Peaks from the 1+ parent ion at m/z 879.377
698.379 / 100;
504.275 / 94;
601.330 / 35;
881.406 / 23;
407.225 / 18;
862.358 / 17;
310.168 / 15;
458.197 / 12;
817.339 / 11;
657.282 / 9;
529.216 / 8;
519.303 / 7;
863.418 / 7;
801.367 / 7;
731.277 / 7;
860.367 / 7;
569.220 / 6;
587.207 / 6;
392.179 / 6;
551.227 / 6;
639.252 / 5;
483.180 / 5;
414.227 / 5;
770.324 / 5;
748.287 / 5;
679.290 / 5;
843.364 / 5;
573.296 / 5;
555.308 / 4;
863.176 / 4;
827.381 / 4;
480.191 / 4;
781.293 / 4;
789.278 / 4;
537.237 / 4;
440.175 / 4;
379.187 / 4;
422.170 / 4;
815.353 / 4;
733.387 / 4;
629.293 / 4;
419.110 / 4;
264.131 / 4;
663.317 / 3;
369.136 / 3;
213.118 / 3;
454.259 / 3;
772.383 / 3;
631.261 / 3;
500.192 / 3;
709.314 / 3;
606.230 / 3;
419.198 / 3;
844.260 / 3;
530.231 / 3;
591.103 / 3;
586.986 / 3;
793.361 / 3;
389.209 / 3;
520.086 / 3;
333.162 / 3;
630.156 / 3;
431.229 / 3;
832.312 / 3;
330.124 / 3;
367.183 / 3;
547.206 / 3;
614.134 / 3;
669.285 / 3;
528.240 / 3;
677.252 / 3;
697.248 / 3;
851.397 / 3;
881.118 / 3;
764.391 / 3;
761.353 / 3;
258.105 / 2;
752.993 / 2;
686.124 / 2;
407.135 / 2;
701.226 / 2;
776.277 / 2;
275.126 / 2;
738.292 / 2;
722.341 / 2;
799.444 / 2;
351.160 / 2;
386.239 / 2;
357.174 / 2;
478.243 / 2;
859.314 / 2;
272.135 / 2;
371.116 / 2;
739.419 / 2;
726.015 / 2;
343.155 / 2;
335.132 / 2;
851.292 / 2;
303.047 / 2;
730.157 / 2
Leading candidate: AEGAEAQGF
Posterior probability: 90%
Not ruled out: -
Modified residues: none; Intensity explained: 9%; Bonds covered: 5 of 8; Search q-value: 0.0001; Source protein: Vacuolar protein sorting-associated protein 18 homolog (VPS18, Q9P253); Residues: 236-244; Protein's organism: Homo sapiens; Neutral mass: 878.370 Da
Assigned peaks: b3 258.105, y3 351.160, b5-H2O 440.175, b6 529.216, y5 551.227, b7-H2O 639.252, b7 657.282, y7 679.290, b8-NH3 697.248, precursor-NH3 862.358

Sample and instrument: In terms of species, the sample is from Homo sapiens. The sample: material: pleural effusion cells; clinical group: epithelioid malignant pleural mesothelioma; extract: HLA class I peptides (W6/32 immunoprecipitation). Measurement was carried out with no protease digestion. The data come from Bruker Daltonics timsTOF series.